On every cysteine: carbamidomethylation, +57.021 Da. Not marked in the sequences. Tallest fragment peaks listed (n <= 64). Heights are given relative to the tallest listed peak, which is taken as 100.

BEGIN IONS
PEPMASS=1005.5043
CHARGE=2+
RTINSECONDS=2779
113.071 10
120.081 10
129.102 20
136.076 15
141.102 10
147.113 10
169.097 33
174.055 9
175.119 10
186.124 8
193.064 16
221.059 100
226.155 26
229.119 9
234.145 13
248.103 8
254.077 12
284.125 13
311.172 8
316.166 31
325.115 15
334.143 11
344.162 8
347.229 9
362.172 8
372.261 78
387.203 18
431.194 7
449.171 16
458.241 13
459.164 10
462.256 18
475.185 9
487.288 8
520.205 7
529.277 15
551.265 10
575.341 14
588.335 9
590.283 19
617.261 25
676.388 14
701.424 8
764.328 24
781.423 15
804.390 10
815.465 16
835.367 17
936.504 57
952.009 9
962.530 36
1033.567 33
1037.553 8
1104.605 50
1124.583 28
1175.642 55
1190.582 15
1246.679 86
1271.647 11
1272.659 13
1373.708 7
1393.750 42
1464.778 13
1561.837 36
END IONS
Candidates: {"GM(+31.99)LDPAFAAAAFNLTDPKK": "fairly high, 90%"}
Modifications: dioxidation on M2; Elemental formula: C90H140N22O28S; Calculated monoisotopic mass: 2008.9928 Da; Mass error: +0.6 ppm; Cleavages seen: 16 of 18; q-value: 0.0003; Measured neutral mass: 2008.994 Da; Residues the ladder does not order: G1-M2, P17-K18
Fragment assignments: 147.113 (y1), 372.261 (y3), 487.288 (y4), 588.335 (y5), 701.424 (y6), 815.465 (y7), 962.530 (y8), 1033.567 (y9), 1104.605 (y10), 1175.642 (y11), 1246.679 (y12), 1393.750 (y13), 1464.778 (y14), 1561.837 (y15), 781.423 (y15^2+), 221.059 (b2), 334.143 (b3), 449.171 (b4), 617.261 (b6), 764.328 (b7), 835.367 (b8), 129.102 (y1-18), 193.064 (a2), 141.102 (internal PA-28), 169.097 (internal PA), 226.155 (internal PK), 229.119 (internal LD), 284.125 (internal DPA), 316.166 (internal PAF), 387.203 (internal PAFA), 431.194 (internal DPAF), 458.241 (internal PAFAA), 529.277 (internal PAFAAA), 120.081 (imm F)

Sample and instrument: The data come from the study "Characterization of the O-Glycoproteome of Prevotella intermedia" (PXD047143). Sample: Prevotella intermedia ATCC 25611 = DSM 20706. The sample: strain: ATCC 25611. The protease used was trypsin. These spectra were measured on Orbitrap Fusion Lumos.